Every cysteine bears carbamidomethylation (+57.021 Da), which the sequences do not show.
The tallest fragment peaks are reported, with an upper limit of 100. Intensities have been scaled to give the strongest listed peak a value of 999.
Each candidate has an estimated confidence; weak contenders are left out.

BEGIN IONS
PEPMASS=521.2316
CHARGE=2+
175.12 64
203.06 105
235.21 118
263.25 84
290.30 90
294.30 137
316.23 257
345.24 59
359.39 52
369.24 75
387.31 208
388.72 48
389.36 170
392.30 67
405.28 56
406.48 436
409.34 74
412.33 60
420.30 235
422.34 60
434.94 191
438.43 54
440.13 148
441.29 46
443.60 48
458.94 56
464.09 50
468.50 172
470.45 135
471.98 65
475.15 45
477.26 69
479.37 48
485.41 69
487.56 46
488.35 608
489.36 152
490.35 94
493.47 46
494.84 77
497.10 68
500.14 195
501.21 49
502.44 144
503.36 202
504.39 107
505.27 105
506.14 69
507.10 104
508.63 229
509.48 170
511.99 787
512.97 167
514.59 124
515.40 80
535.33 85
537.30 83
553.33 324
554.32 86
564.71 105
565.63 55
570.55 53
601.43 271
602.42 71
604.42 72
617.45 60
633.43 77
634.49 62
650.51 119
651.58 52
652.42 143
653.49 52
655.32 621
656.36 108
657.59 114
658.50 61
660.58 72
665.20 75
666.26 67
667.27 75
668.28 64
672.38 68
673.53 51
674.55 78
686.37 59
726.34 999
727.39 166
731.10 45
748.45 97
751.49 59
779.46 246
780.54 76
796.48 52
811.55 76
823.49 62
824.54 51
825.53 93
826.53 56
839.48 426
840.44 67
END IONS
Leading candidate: SDIAMDDFK
Confidence in the match: 99%
Calculated mass: 1040.4485 Da | Error: +0.2 ppm | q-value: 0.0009 | From protein: Deleted in malignant brain tumors 1 protein (A0A8W8NNA0)
Peak labels:
175.12  a2
203.06  b2
294.30  y2
316.23  b3
369.24  b4-18
387.31  b4
409.34  y3
420.30  y7(2+)
511.99  parent-18(2+)
655.32  y5
656.36  y5 iso1
726.34  y6
727.39  y6 iso1
748.45  b7
839.48  y7
840.44  y7 iso1

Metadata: This sample is of Magallana gigas origin. Sample conditions: material: gill mitochondria; extract: phosphoprotein-enriched mitochondrial proteins. The proteins were cleaved with trypsin. Expect fragment mass errors of up to 0.5 m/z.